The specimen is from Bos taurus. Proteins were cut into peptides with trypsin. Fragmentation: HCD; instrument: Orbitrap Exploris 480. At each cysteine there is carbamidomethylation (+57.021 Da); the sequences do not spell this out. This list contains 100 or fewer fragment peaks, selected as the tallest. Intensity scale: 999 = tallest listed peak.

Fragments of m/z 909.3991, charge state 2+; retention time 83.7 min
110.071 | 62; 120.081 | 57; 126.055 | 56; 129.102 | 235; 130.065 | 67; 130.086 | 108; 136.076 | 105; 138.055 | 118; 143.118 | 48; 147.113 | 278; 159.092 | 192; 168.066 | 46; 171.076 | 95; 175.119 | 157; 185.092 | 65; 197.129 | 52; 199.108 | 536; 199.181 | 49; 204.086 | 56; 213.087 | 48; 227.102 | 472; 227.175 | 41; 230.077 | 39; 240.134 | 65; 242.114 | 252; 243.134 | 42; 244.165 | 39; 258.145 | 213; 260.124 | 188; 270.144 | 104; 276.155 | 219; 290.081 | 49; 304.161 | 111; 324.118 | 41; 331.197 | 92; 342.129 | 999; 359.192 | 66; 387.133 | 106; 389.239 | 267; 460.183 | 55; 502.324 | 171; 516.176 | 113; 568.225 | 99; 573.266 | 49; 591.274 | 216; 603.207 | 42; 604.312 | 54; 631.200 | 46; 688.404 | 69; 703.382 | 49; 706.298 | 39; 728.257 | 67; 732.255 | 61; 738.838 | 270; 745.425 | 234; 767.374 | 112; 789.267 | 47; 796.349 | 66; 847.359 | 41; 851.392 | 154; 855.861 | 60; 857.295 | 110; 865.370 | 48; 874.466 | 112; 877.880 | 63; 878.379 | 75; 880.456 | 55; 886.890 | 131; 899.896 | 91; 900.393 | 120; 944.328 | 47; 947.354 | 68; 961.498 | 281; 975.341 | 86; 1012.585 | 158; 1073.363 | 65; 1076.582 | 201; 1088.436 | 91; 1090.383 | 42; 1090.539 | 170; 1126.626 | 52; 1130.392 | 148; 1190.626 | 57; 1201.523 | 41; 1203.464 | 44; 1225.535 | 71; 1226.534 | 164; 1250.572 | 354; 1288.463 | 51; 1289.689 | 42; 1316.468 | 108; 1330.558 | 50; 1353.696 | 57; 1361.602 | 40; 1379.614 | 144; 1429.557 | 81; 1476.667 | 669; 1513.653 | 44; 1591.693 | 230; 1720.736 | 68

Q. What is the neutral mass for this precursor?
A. That works out to 1816.784 Da: (m/z − 1.00728) × 2.

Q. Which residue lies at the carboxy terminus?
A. Lysine, written K.

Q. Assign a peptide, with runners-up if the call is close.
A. PEDPECESEGWLLEK
Assignment confidence: 99%

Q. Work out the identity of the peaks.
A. y1-H2O = 129.102, y1-NH3 = 130.086, y1 = 147.113, W immonium = 159.092, internal DP-CO = 185.092, a2 = 199.108, internal LL-CO = 199.181, internal DP = 213.087, b2 = 227.102, internal LL = 227.175, internal LE = 243.134, y2-H2O = 258.145, y2 = 276.155, internal EC = 290.081, b3-H2O = 324.118, b3 = 342.129, internal PEC = 387.133, y3 = 389.239, internal SEGW = 460.183, y4 = 502.324, internal PECE = 516.176, b5 = 568.225, internal PECES = 603.207, y5 = 688.404, b6 = 728.257, internal PECESE = 732.255, y12++ = 738.838, y6 = 745.425, y13++ = 796.349, b7 = 857.295, y7 = 874.466, precursor-H2O++ = 900.393, b8 = 944.328, y8 = 961.498, b9 = 1073.363, y9 = 1090.539, b10 = 1130.392, y10 = 1250.572, b11 = 1316.468, y11-H2O = 1361.602, y11 = 1379.614, b12 = 1429.557, y12 = 1476.667, y13 = 1591.693, y14 = 1720.736

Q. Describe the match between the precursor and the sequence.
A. The theoretical m/z is 909.3985, which gives an error of +0.6 ppm.

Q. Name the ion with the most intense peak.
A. Ion b3 is the peak at m/z 342.129: the first 3 residues (PED), charge 1+.

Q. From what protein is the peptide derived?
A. Peripherin-2 (PRPH2, P17810), residues 296 to 310.